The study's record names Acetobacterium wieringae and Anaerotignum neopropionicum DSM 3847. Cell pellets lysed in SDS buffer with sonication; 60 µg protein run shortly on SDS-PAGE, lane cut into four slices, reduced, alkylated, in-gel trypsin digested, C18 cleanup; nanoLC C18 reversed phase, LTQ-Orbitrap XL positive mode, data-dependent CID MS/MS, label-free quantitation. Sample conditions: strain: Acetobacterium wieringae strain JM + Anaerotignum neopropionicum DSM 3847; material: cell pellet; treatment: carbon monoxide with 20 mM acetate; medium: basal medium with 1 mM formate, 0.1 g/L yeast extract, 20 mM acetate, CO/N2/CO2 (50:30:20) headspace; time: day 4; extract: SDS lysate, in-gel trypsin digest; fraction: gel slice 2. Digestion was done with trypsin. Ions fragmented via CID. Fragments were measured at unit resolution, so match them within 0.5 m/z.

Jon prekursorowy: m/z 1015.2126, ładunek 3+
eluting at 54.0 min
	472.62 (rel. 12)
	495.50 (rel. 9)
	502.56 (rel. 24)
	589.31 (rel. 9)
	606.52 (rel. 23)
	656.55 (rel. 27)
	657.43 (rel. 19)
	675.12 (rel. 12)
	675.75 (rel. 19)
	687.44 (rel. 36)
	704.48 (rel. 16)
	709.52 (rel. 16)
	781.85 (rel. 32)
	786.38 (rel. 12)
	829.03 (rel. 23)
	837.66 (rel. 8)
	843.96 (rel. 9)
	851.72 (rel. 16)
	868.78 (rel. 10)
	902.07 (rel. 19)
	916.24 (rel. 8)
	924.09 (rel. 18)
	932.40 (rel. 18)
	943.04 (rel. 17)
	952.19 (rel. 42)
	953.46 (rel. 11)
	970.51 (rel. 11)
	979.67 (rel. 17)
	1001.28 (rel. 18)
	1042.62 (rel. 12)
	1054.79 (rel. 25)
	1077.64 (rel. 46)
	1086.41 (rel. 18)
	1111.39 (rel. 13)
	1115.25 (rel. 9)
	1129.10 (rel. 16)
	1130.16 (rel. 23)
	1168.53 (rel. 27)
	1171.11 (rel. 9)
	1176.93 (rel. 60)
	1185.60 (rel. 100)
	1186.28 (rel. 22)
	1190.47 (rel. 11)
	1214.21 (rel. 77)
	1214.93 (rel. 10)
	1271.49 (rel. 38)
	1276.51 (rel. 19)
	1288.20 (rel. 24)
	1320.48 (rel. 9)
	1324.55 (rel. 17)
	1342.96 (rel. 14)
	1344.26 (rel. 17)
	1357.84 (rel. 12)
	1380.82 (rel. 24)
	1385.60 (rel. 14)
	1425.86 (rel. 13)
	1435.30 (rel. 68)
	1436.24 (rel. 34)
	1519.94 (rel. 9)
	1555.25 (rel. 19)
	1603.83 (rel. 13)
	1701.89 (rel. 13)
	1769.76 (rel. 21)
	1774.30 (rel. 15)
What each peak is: 1701.89 is b16+; 851.72 is b16++; 916.24 is b17++; 1001.28 is b19++; 1129.10 is b21++; 1185.60 is b22++; 1214.21 is b23++; 1271.49 is b24++; 1385.60 is b26++; 1435.30 is b27++; 1077.64 is b10-H2O+; 1176.93 is b22-H2O++
Possible identities: {"LNNAVNIELNGHTLVVEVAQQLGDDIVR": "90%"}
Calculated mass: 3042.6098 Da | Precursor error: +2.0 ppm | Bonds covered: 9 of 27 | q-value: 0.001 | From protein: ATP synthase subunit beta (atpD_2, A0A1F2PFQ4) | Position in protein: 28-55 | Observed mass: 3042.616 Da